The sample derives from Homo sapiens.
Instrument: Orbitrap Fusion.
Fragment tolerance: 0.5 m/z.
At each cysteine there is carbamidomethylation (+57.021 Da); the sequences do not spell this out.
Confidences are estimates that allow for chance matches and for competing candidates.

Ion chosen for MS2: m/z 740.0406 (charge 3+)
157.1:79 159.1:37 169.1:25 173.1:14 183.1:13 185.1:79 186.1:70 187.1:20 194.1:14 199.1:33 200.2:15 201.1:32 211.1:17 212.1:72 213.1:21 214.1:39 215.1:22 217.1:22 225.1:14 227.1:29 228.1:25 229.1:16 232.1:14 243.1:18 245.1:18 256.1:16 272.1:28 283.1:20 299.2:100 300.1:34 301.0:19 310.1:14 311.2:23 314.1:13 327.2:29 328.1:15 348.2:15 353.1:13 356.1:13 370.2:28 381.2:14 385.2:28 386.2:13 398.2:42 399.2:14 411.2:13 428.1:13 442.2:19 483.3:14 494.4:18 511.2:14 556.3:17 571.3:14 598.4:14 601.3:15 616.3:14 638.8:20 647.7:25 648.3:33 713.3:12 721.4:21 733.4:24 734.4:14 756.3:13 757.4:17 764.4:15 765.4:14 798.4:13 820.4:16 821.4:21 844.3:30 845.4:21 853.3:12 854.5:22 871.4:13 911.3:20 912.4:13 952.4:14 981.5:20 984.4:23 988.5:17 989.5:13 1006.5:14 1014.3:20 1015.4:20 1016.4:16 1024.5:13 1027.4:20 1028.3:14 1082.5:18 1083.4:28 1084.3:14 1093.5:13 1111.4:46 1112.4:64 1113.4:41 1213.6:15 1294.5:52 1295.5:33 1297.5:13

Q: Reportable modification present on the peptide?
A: Yes, the following: a heavy SILAC label on K20.

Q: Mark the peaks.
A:
a2	157.1
Imm-W	159.1
b2	185.1
y2-H2O	194.1
y2	212.1
b3	299.2
y3	311.2
b4	398.2
b4 isotope	399.2
y4	442.2
b5 or b10++	511.2
y5	571.3
y11++	648.3
y13++	733.4
y6	757.4
y7	844.3
y7 isotope	845.4
y15++	854.5
y8	981.5
y9	1082.5
y11	1294.5
y11 isotope	1295.5

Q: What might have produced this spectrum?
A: AINVLLEGNPDTHSWEMVGK[+8.0142], 99%

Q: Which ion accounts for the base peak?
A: The peak at m/z 299.2 comes from b3, that is, the first 3 residues (AIN), charge 1+.